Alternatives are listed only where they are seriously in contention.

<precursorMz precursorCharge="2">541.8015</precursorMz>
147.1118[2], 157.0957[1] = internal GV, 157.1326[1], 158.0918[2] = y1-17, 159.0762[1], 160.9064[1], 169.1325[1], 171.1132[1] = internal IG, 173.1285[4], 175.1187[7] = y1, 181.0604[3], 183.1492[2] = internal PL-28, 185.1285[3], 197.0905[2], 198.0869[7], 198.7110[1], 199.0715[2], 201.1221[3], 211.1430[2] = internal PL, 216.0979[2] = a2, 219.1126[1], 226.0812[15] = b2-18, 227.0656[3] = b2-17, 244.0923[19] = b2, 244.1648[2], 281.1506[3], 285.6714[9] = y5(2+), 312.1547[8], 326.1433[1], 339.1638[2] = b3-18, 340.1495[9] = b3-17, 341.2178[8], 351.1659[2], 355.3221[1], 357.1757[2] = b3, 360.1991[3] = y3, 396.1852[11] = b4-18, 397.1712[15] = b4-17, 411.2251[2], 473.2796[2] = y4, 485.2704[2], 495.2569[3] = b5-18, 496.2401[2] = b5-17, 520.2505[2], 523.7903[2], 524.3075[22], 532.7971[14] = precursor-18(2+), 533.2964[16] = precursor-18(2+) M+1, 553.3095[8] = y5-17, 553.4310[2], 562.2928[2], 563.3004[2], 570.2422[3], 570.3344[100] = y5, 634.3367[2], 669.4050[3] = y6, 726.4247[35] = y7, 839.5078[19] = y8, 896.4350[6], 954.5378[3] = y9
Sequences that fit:
#1 QDIGVPLGQR 99%
Modifications: none; Formula: C46H79N15O15; Share of listed intensity explained: 75%; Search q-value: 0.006; Termini: one end was not made by the enzyme; Order not fixed by the main ion series: G8-Q9

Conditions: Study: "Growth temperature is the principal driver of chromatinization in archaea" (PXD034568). Anaerobic 10-day cultures pelleted; PreOmics iST kit lysis, sonication, Trypsin/LysC digestion; 100 µg loaded. Label-free DDA on Q Exactive with nano- or micro-flow C18 LC, positive mode, HCD top-12/top-10. Experimental condition: organism: Methanomassiliicoccus luminyensis; strain: DSM 25720; material: cells; extract: whole cell extract; time: 10 days growth. Proteolysis was carried out with trypsin. For these measurements the instrument was Q Exactive and fragmentation was done by HCD.